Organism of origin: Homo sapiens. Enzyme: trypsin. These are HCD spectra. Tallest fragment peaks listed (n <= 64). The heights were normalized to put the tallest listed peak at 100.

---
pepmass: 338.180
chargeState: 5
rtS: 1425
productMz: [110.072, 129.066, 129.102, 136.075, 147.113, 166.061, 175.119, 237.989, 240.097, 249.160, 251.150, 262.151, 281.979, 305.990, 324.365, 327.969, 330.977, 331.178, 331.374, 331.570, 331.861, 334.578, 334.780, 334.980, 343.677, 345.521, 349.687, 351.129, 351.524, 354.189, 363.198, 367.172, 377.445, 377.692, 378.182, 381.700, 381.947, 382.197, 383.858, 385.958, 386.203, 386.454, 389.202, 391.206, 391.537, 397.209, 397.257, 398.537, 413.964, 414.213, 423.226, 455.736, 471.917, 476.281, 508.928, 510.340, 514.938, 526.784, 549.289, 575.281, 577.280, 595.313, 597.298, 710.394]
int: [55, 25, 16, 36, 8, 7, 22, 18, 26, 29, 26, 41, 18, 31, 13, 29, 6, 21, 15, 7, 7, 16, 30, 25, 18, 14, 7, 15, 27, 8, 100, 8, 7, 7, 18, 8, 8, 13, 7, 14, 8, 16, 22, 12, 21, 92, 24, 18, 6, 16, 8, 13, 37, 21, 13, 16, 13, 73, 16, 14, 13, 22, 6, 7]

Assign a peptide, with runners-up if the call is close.
QQQLHGERPHLTSR (prob. 0.99)

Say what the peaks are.
175.119 -> y1, 262.151 -> y2, 363.198 -> y3, 476.281 -> y4, 710.394 -> y6, 526.784 -> y9++, 351.524 -> y9+++, 595.313 -> y10++, 397.209 -> y10+++, 240.097 -> b2-NH3, 367.172 -> b3-H2O, 597.298 -> b10-H2O++, 334.578 -> precursor-H2O^5, 334.780 -> precursor-NH3^5, 251.150 -> int LH, 110.072 -> immonium H, 334.980 -> precursor-NH3^5 isotope

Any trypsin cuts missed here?
Zero missed sites.

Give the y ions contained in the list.
y1, y2, y3, y4, y6, y9 and y10.

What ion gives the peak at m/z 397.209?
mz=397.209; ion=y10+++; description=the last 10 residues (HGERPHLTSR), charge 3+

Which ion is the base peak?
The m/z 363.198 peak is y3, meaning the last 3 residues (TSR), charge 1+.